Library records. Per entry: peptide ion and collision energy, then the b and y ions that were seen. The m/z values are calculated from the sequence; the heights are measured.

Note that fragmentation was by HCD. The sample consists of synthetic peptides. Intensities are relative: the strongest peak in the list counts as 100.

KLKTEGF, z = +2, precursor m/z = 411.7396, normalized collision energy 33
166.086	100.0% = y1
223.108	44.0% = y2
242.186	33.0% = b2
352.150	4.0% = y3
370.281	5.0% = b3
453.198	11.0% = y4
581.293	47.0% = y5
600.372	7.0% = b5
657.393	11.0% = b6
694.377	70.0% = y6

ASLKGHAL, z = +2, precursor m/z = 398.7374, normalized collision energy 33
132.102	57.0% = y1
159.076	40.0% = b2
203.139	31.0% = y2
297.672	69.0% = b6++
319.703	30.0% = y6++
333.190	21.0% = b7++
340.198	23.0% = y3
363.219	37.0% = y7++
397.219	40.0% = y4
525.314	100.0% = y5
594.336	62.0% = b6
638.398	32.0% = y6
665.373	13.0% = b7
725.430	21.0% = y7

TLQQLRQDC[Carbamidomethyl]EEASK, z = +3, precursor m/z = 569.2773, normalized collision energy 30
147.113	5.0% = y1
215.139	13.0% = b2
234.145	9.0% = y2
305.182	7.0% = y3
343.198	2.0% = b3
434.225	4.0% = y4
561.746	8.0% = y9++
563.267	3.0% = y5
618.288	13.0% = y10++
682.317	30.0% = y11++
723.298	5.0% = y6
746.346	100.0% = y12++
802.888	9.0% = y13++
838.325	2.0% = y7
966.383	1.0% = y8

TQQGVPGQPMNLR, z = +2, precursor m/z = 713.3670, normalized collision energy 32
175.119	2.0% = y1
230.114	16.0% = b2
358.172	4.0% = b3
415.194	9.0% = b4
456.740	3.0% = y8++
514.262	4.0% = b5
630.339	12.0% = y5
815.419	3.0% = y7
912.472	100.0% = y8
1011.540	3.0% = y9
1068.562	11.0% = y10
1196.620	8.0% = y11

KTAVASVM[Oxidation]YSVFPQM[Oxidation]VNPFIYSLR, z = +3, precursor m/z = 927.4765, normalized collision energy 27
175.119	5.0% = y1
288.203	2.0% = y2
301.187	1.0% = b3
375.235	10.0% = y3
400.255	6.0% = b4
402.718	4.0% = b8++
448.255	8.0% = y7++
471.293	4.0% = b5
484.250	3.0% = b9++
505.277	2.0% = y8++
527.766	4.0% = b10++
538.298	26.0% = y4
558.325	2.0% = b6
577.300	2.0% = b11++
651.382	6.0% = y5
657.393	9.0% = b7
692.358	2.0% = y11++
699.360	1.0% = b13++
740.884	100.0% = y12++
763.390	2.0% = b14++
798.451	4.0% = y6
804.428	7.0% = b8
814.419	29.0% = y13++
836.907	4.0% = b15++
886.442	2.0% = b16++
895.504	56.0% = y7
943.463	3.0% = b17++
967.492	6.0% = b9
1009.547	41.0% = y8
1054.524	8.0% = b10
1108.615	23.0% = y9
1153.592	29.0% = b11
1240.621	2.0% = y21++
1255.650	16.0% = y10
1300.661	49.0% = b12
1303.655	4.0% = b23++
1383.709	4.0% = y11
1480.762	33.0% = y12
1525.772	2.0% = b14
1627.830	3.0% = y13

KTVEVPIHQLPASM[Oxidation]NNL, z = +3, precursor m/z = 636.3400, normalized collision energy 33
132.102	16.7% = y1
230.150	12.2% = b2
246.145	13.3% = y2
329.218	7.8% = b3
360.188	3.3% = y3
452.766	25.6% = b8++
458.261	11.1% = b4
516.795	91.1% = b9++
557.329	38.9% = b5
573.338	100.0% = b10++
621.864	11.1% = b11++
627.319	2.2% = y11++
654.382	2.2% = b6
657.382	48.9% = b12++
700.898	18.9% = b13++
762.345	3.3% = y7
767.466	21.1% = b7
774.416	10.0% = b14++
831.438	7.8% = b15++
889.959	4.4% = y16++
904.525	16.7% = b8
1032.584	10.0% = b9
1145.668	22.2% = b10
1313.758	2.2% = b12

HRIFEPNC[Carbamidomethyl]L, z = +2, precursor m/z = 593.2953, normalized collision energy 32
132.102	4.0% = y1
277.664	3.0% = b4++
292.133	31.0% = y2
294.167	19.0% = b2
342.185	17.0% = b5++
390.711	31.0% = b6++
406.175	4.0% = y3
407.251	5.0% = b3
447.733	26.0% = b7++
503.228	17.0% = y4
527.748	9.0% = b8++
554.320	21.0% = b4
683.362	100.0% = b5
780.415	4.0% = b6
894.458	61.0% = b7
1048.524	4.0% = y8
1054.489	2.0% = b8

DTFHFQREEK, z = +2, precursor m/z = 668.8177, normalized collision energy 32
147.113	13.0% = y1
217.082	16.0% = b2
276.155	12.0% = y2
405.198	3.0% = y3
466.722	4.0% = b7++
487.246	94.0% = y7++
501.209	33.0% = b4
531.244	11.0% = b8++
560.780	41.0% = y8++
595.765	31.0% = b9++
611.304	40.0% = y9++
648.278	12.0% = b5
689.358	37.0% = y5
776.336	5.0% = b6
836.426	100.0% = y6
932.437	4.0% = b7
973.485	46.0% = y7
1061.480	9.0% = b8
1120.553	9.0% = y8
1190.522	8.0% = b9

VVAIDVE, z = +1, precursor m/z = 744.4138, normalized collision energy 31
148.060	23.0% = y1
199.144	26.0% = b2
247.129	23.0% = y2
270.181	100.0% = b3
362.156	8.0% = y3
383.265	27.0% = b4
475.240	19.0% = y4
498.292	100.0% = b5
546.277	20.0% = y5
597.361	29.0% = b6

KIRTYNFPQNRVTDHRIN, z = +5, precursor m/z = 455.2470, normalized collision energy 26
133.061	17.7% = y1
246.145	5.9% = y2
270.156	29.4% = y4++
388.724	11.8% = b6++
402.246	23.5% = y3
450.573	100.0% = y11+++
462.259	23.5% = b7++
499.595	11.8% = y12+++
539.305	23.5% = y4
540.299	17.7% = b13+++
562.800	17.7% = y9++
578.641	23.5% = b14+++
626.829	17.7% = y10++
675.355	70.6% = y11++
676.361	17.7% = b16+++
759.420	17.7% = b12++

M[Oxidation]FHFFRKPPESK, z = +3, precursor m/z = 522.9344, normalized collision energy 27
147.113	18.2% = y1
234.145	81.8% = y2
295.111	9.1% = b2
432.170	9.1% = b3
494.782	9.1% = y8++
505.755	9.1% = b7++
557.293	18.2% = y5
568.317	45.5% = y9++
636.846	100.0% = y10++
667.329	100.0% = b10++
710.380	27.3% = y11++